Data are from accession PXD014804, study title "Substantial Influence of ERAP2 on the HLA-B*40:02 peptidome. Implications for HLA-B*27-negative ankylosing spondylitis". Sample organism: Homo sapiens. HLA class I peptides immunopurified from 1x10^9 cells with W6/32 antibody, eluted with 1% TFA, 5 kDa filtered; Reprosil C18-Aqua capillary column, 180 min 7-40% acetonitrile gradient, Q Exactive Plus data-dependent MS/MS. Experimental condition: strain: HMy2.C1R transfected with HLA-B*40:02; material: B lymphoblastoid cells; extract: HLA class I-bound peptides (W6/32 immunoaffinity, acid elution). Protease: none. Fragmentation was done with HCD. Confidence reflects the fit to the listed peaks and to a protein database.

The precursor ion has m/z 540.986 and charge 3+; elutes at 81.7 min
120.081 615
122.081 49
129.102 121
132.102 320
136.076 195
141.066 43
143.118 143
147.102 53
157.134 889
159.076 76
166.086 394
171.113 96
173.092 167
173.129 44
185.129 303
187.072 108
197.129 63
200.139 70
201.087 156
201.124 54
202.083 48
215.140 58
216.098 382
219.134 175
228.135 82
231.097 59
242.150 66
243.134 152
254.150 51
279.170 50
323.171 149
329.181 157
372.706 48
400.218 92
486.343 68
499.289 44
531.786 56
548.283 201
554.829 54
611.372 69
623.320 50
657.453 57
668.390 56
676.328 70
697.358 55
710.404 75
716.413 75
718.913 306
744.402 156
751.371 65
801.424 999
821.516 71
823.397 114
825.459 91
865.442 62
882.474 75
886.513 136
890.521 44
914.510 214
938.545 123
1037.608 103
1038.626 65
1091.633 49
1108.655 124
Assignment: ALTNIAVLKHNLNSL
Reliability: firm, 99%
Molecular formula: C72H125N21O21; Intensity explained: 33%; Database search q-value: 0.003; From protein: HLA class II histocompatibility antigen, DQ alpha 1 chain (HLA-DQA1, P01909); Residues: 84-98; Species: Homo sapiens; Stretches of unproven order: A1-L2, H10-N13
Assignments:
132.102 → y1
157.134 → a2
185.129 → b2
201.124 → y2-18
219.134 → y2
329.181 → internal-LTN
400.218 → b4
554.829 → y10(2+)
611.372 → y11(2+)
668.390 → y12(2+)
697.358 → y6
710.404 → y13-17(2+)
718.913 → y13(2+)
825.459 → y7
938.545 → y8
1037.608 → y9
1091.633 → y10-17
1108.655 → y10